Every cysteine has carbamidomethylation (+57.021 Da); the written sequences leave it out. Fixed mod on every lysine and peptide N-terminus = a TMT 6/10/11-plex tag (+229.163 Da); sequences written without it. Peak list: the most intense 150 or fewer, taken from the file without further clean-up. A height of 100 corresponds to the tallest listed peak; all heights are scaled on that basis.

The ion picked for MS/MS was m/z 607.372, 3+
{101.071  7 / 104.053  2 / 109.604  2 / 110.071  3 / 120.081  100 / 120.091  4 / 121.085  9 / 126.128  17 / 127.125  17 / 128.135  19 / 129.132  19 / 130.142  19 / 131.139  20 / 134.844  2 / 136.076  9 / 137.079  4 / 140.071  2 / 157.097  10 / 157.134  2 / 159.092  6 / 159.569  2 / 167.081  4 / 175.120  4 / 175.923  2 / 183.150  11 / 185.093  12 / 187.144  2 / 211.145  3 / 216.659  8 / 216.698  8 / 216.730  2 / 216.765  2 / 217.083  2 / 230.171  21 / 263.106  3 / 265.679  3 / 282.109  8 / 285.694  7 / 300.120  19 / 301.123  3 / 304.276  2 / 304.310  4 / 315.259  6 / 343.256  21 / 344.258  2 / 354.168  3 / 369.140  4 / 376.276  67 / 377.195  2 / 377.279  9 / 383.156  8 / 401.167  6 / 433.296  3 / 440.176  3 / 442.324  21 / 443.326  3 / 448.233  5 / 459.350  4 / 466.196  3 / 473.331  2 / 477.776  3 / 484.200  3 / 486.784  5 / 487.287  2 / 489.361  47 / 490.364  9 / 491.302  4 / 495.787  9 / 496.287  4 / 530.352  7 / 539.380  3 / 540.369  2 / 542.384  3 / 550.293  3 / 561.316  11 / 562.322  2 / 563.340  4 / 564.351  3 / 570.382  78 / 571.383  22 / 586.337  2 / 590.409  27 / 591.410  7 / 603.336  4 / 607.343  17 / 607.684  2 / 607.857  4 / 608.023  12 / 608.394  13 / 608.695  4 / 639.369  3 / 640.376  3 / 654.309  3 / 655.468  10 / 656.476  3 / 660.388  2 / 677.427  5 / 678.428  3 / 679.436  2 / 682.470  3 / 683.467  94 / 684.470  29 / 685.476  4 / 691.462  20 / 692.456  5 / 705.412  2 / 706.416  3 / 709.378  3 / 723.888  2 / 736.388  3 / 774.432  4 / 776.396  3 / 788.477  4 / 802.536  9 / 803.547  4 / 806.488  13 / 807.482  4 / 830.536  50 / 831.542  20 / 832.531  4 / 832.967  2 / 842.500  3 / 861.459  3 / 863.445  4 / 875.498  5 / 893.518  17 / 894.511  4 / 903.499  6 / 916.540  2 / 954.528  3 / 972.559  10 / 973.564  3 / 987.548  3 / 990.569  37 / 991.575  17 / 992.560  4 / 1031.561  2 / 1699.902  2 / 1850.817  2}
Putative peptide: LVQLFPSDTTLK [99%]
Modified residues: only the fixed ones
Explained intensity: 74%
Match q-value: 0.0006
Order taken from the database: none
Identified fragments: 376.28: y1 | 489.36: y2 | 590.41: y3 | 691.46: y4 | 806.49: y5 | 893.52: y6 | 990.57: y7 | 495.79: y7^2 | 343.26: b1 | 442.32: b2 | 570.38: b3 | 683.47: b4 | 830.54: b5 | 788.48: y5-H2O | 875.50: y6-H2O | 972.56: y7-H2O | 486.78: y7-H2O^2 | 315.26: a1 | 542.38: a3 | 655.47: a4 | 802.54: a5 | 157.10: int PS-CO | 167.08: int PS-H2O | 185.09: int PS | 217.08: int DT | 282.11: int PSD-H2O | 300.12: int PSD | 401.17: int PSDT | 101.07: imm(Q) | 120.08: imm(F) | 230.17: cleaved tag | 126.13: reporter | 127.13: reporter | 128.14: reporter | 129.13: reporter | 130.14: reporter | 131.14: reporter | 121.09: imm(F)+i | 301.12: int PSD+i | 344.26: b1+i | 377.28: y1+i | 443.33: b2+i | 487.29: y7-H2O^2+i | 490.36: y2+i | 496.29: y7^2+i | 571.38: b3+i | 591.41: y3+i | 656.48: a4+i | 684.47: b4+i | 685.48: b4+2i | 831.54: b5+i | 973.56: y7-H2O+i | 991.58: y7+i

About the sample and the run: Sample origin: Rattus norvegicus. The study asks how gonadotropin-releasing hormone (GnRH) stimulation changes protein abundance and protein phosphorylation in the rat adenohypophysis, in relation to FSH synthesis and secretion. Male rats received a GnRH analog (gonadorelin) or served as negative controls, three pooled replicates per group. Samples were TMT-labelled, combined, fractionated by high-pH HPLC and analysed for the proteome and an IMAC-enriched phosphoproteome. Sample details: material: adenohypophysis; multiplexed conditions: negative control and GnRH (gonadorelin) treated. Cleaved with trypsin. The mass spectrometer used was Q Exactive HF, with HCD as the fragmentation method.